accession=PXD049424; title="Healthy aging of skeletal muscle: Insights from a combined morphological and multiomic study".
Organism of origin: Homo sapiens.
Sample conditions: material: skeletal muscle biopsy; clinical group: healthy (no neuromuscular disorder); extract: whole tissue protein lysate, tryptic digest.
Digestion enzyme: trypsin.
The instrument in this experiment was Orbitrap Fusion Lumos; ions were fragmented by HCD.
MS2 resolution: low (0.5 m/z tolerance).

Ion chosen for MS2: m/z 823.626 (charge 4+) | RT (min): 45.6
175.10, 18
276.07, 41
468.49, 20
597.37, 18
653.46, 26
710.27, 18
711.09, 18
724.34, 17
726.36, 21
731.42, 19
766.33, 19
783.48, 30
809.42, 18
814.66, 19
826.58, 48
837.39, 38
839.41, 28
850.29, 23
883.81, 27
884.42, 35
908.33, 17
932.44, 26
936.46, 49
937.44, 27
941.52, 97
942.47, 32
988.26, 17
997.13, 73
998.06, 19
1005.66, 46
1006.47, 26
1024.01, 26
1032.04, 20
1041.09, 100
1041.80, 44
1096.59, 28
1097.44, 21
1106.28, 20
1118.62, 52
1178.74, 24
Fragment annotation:
175.10  y(1)
850.29  y(7)
1106.28  y(9)
597.37  y(10)(2+)
826.58  y(15)(2+)
941.52  y(17)(2+)
1005.66  y(18)(2+)
1041.09  y(19)(2+)
1178.74  y(21)(2+)
766.33  b(8)
837.39  b(9)
936.46  b(10)
932.44  y(17)-H2O(2+)
1032.04  y(19)-H2O(2+)
809.42  a(9)
883.81  y(16)(2+) or b(18)-H2O(2+)
937.44  b(10)+i
Peptide: LLGPQN(+0.98)AAAVFQAQDDSGAQDSQQHNSEHAR
Conf.: weak, 45%
Alternatives: LLGPQ(+0.98)NAAAVFQAQDDSGAQDSQQHNSEHAR, very weak, 35%
Positional isomers that this scan does not fully resolve.
Measured neutral mass: 3290.475 Da